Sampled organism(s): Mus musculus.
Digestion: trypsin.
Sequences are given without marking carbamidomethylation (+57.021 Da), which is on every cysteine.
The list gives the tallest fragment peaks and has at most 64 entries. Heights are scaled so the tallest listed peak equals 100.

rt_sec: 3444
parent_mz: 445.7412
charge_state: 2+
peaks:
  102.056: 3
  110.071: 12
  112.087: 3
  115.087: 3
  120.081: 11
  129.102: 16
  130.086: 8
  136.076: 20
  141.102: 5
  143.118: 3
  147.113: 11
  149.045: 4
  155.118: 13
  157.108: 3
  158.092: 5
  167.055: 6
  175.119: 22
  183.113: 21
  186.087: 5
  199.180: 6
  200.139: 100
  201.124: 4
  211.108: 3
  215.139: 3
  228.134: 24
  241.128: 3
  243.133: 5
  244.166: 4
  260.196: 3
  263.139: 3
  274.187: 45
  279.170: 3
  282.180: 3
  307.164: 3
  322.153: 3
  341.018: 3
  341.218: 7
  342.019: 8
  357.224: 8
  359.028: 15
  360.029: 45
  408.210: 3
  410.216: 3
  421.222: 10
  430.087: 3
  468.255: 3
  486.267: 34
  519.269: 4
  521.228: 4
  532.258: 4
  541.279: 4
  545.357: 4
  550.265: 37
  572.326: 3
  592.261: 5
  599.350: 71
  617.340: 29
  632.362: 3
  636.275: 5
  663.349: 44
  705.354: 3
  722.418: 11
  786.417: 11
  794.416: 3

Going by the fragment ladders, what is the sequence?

In neutral form, the 2+ precursor at m/z 445.7412 has a mass of 889.468 Da.

Starting from water plus a proton (19.018), the y series reads from the C-terminus:
y1 175.119: +156.101 = R
y2 322.153: +147.034 = M(+15.99)
y3 421.222: +99.069 = V
y4 550.265: +129.043 = E
y5 663.349: +113.084 = L/I
Remainder from the last y ion to MH+: 227.13 = a gap that could be A + R, or L/I + N, or Q + V

In the b series, reading runs from the N-terminus and begins at a proton (1.007):
b2 228.134: +227.127 = a gap that could be A + R, or L/I + N, or Q + V
b3 341.218: +113.084 = L/I

Putting the steps together: <227.127>LEVM[+15.9949]R. This is not a full sequence. Each L may be isoleucine.

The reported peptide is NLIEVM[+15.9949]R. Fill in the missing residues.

227.127 = NL (calculated 227.127)
Its calculated mass is 889.469 Da, and the precursor gives 889.468.

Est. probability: 99%
Annotated peaks:
- 102.056: immonium E
- 112.087: immonium R-NH3
- 157.108: y1-H2O
- 158.092: y1-NH3
- 175.119: y1
- 200.139: a2
- 211.108: b2-NH3
- 228.134: b2
- 322.153: y2
- 341.218: b3
- 357.224: y3-CH4SO
- 421.222: y3
- 486.267: y4-CH4SO
- 532.258: y4-H2O
- 550.265: y4
- 599.350: y5-CH4SO
- 663.349: y5